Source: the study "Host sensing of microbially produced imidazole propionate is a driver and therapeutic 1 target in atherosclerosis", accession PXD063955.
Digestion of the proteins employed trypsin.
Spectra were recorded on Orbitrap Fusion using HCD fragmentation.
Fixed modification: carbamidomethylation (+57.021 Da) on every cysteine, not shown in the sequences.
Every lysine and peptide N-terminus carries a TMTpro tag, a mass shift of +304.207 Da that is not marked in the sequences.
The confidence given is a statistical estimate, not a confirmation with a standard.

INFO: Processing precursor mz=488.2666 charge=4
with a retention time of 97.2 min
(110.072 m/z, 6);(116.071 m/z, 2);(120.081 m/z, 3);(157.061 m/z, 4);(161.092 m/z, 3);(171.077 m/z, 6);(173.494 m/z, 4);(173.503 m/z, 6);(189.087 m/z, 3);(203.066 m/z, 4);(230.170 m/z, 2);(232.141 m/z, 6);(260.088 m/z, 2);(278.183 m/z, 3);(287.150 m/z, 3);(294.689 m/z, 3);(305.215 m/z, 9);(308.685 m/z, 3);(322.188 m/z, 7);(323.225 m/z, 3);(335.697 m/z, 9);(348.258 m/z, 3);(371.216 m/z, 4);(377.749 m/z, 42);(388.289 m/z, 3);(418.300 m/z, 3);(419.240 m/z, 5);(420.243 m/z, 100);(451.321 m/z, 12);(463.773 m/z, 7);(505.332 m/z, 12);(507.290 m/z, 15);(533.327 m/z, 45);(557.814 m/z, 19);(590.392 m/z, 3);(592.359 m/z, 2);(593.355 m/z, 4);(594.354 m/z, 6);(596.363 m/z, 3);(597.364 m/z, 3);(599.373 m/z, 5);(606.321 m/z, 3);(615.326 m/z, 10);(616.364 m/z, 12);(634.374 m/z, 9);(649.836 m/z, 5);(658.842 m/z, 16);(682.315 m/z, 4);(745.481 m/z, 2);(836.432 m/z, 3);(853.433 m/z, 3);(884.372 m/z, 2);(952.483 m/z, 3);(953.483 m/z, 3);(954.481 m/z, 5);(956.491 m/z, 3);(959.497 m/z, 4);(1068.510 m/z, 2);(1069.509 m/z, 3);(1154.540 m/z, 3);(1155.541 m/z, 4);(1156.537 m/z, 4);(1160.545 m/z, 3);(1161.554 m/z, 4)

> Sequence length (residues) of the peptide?
Its length is 12 residues.

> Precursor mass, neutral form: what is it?
Take the m/z, subtract 1.00728, multiply what remains by 4, and you get 1949.037 Da.

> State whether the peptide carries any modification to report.
No, there is none to report.

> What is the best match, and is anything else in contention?
DITSDTSGDFRK, 99%

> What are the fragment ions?
immonium F 120.081; internal TS-28 161.092; internal TS-18 171.077; internal TS 189.087; internal SD 203.066; internal SGD 260.088; tag ion 305.215; y3(2+) 377.749; b1 420.243; y1 451.321; y5(2+) 463.773; a2 505.332; y6(2+) 507.290; b2 533.327; y7(2+) 557.814; y2-17 590.392; y8-18(2+) 606.321; y8(2+) 615.326; b3-18 616.364; b3 634.374; y9-18(2+) 649.836; y9(2+) 658.842; b5 836.432